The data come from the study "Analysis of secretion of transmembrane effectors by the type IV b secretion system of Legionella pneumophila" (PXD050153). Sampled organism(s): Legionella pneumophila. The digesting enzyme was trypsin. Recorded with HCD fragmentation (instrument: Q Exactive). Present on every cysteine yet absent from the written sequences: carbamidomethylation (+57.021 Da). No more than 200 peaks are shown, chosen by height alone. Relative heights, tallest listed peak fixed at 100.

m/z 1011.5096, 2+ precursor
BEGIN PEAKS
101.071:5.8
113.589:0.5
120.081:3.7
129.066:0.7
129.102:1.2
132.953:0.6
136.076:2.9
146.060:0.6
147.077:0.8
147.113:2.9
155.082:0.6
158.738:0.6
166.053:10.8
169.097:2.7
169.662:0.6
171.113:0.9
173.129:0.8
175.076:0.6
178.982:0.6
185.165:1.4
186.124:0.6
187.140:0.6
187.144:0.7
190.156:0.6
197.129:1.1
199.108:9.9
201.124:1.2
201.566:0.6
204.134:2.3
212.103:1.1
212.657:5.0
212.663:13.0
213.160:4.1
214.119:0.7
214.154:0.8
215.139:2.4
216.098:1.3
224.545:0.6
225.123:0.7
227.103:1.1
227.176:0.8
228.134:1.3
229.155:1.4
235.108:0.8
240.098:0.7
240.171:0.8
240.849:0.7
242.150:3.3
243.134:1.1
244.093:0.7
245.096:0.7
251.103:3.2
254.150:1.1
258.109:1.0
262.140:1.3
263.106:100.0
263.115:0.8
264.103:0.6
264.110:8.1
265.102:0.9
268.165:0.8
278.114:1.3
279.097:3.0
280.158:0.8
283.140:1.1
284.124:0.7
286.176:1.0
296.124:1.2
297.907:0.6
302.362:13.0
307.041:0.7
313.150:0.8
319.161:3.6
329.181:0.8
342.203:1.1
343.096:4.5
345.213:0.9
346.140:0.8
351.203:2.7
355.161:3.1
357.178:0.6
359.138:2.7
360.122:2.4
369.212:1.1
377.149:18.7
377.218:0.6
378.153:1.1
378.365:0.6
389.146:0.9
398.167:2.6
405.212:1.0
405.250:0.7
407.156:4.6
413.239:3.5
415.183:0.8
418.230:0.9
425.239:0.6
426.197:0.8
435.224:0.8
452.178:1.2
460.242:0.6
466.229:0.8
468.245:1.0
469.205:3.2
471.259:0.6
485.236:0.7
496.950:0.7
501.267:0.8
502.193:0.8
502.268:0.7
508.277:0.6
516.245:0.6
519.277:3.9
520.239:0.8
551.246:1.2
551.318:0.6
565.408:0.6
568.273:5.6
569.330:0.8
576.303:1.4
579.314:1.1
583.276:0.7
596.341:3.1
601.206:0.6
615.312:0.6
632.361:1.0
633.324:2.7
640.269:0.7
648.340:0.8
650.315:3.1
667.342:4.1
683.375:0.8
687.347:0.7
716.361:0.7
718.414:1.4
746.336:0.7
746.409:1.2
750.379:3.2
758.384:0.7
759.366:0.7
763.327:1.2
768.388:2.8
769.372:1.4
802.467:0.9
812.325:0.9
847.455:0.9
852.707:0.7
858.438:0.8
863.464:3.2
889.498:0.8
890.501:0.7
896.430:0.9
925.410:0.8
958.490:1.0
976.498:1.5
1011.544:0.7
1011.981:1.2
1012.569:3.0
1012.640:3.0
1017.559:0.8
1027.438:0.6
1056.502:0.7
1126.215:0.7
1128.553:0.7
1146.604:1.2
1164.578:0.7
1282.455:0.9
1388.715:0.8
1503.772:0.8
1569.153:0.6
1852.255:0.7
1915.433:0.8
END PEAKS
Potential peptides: {"VLEAYGLTETSPAVTINPM(+15.99)": "99%"}
Elemental formula: C89H144N20O31S
Theoretical neutral mass: 2021.0027 Da
Error: +1.0 ppm
Share of listed intensity explained: 50%
Cleavage: one end was not made by the enzyme
Stretches of unproven order: V1-E3, T10-S11, P12-I16
Fragment ions: imm. Y 136.076 | y1 166.053 | int PA 169.097 | int GL 171.113 | int VT-CO 173.129 | a2 185.165 | int LT-CO 187.144 | int LT-H2O 197.129 | y2-CH4SO 199.108 | int VT 201.124 | int NP 212.103 | int LT 215.139 | int LE-H2O 225.123 | int IN 228.134 | int AY 235.108 | int LE 243.134 | y2-H2O 245.096 | y2 263.106 | y2 iso1 264.110 | int PAV 268.165 | y3-CH4SO 313.150 | int TIN 329.181 | b3 342.203 | int TSPA 357.178 | y3-H2O 359.138 | y3-NH3 360.122 | int PAVT 369.212 | y3 377.149 | y3 iso1 378.153 | int AYGL 405.212 | b4 413.239 | int ETSP 415.183 | int YGLT 435.224 | b5 576.303 | int PAVTIN 596.341 | b6-H2O 615.312 | b6 633.324 | a7 718.414 | b7 746.409 | b8 847.455 | y8 858.438 | b9-H2O 958.490 | b9 976.498 | b11 1164.578